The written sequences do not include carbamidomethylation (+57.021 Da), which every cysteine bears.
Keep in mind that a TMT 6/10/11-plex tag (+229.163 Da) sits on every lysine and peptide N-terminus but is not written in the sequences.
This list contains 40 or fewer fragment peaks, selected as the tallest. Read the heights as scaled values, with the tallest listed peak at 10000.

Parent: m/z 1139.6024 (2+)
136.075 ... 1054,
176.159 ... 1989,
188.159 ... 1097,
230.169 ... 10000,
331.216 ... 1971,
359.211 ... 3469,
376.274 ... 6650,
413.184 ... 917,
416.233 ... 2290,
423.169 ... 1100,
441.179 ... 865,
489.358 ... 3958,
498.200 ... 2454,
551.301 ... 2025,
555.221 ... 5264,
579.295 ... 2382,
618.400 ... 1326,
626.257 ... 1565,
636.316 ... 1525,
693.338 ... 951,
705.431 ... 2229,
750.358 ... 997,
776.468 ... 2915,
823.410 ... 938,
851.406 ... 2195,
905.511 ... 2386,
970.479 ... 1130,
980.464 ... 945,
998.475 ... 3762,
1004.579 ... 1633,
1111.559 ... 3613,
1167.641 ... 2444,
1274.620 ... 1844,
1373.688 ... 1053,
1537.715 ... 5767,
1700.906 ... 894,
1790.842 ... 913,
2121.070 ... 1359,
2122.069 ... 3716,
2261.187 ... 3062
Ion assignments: {"376.274": "y1 +K", "489.358": "y2 +L", "618.400": "y3 +E", "705.431": "y4 +S", "776.468": "y5 +A", "905.511": "y6 +E", "1004.579": "y7 +V", "1167.641": "y8 +Y", "359.211": "b1 +E", "416.233": "b2 +G", "579.295": "b3 +Y", "636.316": "b4 +G", "693.338": "b5 +G", "750.358": "b6 +G", "851.406": "b7 +T", "998.475": "b8 +F", "1111.559": "b9 +I", "1274.620": "b10 +Y", "1373.688": "b11 +V", "980.464": "b8-H2O", "331.216": "a1", "551.301": "a3", "823.410": "a7", "970.479": "a8", "136.075": "imm. Y", "230.169": "whole tag"}
Rank 1: EGYGGGTFIYVEASELK (near certain, 99%)
Calculated mass: 2277.1935 Da; Precursor error: -1.4 ppm; Matched intensity: 68%; From protein: MAM domain-containing protein (NEMVEDRAFT_v1g199073, A7RM00); Protein positions: 539-555; Organism: Nematostella vectensis; Stretches of unproven order: none

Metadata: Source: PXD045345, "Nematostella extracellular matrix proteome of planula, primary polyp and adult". The sample under study is from Nematostella vectensis. Recorded for this sample: material: decellularized mesoglea (extracellular matrix). Enzyme: trypsin. Instrument used: Q Exactive.